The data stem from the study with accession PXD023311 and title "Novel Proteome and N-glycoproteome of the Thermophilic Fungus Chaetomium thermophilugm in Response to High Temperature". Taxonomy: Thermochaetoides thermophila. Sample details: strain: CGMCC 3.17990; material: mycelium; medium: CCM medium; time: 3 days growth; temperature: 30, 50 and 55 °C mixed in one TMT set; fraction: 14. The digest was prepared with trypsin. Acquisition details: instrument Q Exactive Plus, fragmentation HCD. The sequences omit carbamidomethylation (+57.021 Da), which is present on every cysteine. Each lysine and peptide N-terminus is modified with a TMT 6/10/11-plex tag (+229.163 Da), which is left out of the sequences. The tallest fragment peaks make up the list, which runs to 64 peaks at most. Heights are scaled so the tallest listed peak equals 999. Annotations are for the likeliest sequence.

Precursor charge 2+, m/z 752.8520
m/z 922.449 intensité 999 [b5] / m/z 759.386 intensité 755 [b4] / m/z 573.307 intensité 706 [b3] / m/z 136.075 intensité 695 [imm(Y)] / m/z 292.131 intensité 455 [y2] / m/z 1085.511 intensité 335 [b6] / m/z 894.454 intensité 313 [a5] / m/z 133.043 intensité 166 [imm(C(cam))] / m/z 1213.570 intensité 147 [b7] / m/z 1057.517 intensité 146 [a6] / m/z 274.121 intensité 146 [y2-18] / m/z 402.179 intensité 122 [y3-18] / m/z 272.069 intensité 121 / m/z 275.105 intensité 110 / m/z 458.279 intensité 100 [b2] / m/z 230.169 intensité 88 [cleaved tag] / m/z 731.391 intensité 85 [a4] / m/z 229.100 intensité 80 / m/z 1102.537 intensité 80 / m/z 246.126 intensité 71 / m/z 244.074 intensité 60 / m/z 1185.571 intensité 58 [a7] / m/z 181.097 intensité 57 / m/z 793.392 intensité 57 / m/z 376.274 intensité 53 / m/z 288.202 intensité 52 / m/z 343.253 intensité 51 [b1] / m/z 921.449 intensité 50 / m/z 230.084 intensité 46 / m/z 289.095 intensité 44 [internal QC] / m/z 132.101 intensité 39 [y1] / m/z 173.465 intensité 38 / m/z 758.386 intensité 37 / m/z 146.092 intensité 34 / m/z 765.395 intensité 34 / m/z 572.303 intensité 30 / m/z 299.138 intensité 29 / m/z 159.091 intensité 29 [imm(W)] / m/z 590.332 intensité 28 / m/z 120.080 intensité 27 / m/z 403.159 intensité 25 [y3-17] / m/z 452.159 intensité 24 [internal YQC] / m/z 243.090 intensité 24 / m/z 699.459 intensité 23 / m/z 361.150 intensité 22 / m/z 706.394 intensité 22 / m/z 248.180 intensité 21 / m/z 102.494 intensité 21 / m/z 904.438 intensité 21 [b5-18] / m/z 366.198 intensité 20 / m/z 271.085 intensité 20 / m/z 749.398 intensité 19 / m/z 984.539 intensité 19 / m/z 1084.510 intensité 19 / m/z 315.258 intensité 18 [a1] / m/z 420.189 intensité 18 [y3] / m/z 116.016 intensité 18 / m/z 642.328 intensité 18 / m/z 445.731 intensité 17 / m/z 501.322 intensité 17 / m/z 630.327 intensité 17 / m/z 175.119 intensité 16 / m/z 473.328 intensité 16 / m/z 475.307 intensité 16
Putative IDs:
* LN[Deamidated]DWYYQCL | very high
PTMs: deamidation on N2 | Formula: C67[13C]4H98N13[15N]O20S | Theoretical neutral mass: 1503.6907 Da | Intensity explained: 79% | Bond coverage: 8 of 8 | Species: Chaetomium thermophilum